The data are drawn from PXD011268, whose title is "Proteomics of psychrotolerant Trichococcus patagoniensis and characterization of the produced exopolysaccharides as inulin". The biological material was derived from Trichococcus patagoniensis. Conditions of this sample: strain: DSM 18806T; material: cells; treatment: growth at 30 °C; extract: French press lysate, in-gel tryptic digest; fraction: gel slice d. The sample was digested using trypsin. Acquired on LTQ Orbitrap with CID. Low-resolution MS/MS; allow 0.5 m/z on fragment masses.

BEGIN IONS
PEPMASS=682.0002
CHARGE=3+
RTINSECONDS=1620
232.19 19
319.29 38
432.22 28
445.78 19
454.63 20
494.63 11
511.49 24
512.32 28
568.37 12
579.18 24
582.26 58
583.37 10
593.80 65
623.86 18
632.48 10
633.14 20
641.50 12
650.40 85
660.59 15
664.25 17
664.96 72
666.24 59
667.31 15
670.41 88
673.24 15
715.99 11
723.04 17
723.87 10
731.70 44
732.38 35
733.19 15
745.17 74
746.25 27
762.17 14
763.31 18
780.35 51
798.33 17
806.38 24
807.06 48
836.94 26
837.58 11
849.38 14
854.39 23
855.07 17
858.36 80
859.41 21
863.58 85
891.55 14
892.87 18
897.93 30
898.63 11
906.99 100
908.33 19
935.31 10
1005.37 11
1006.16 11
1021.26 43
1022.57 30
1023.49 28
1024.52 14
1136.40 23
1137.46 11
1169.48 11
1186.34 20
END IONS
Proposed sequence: KDQPIYLYDQNSM(ox)LSGR 0.99
Calculated monoisotopic mass: 2042.9731 Da | Cleavages seen: 13 of 16 | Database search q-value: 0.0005 | Measured neutral mass: 2042.979 Da | Stretches of unproven order: K1-Q3, P4-I5
Peak assignments: y2 at 232.19, y3 at 319.29, y4 at 432.22, y5 at 579.18, y6 at 666.24, y7 at 780.35, y8 at 908.33, y8(2+) at 454.63, y9(2+) at 512.32, y10 at 1186.34, y10(2+) at 593.80, y11(2+) at 650.40, y12(2+) at 731.70, y14(2+) at 836.94, b5 at 582.26, b7 at 858.36, b8(2+) at 511.49, b9 at 1136.40, b13(2+) at 807.06, b14(2+) at 863.58, b15(2+) at 906.99, b16(2+) at 935.31, y7-NH3 at 763.31, y8-H2O(2+) at 445.78, y9-H2O at 1005.37, b10-H2O(2+) at 623.86, b14-H2O(2+) at 854.39, b15-H2O(2+) at 897.93, b5+i at 583.37, y6+i at 667.31, b7+i at 859.41, b9+i at 1137.46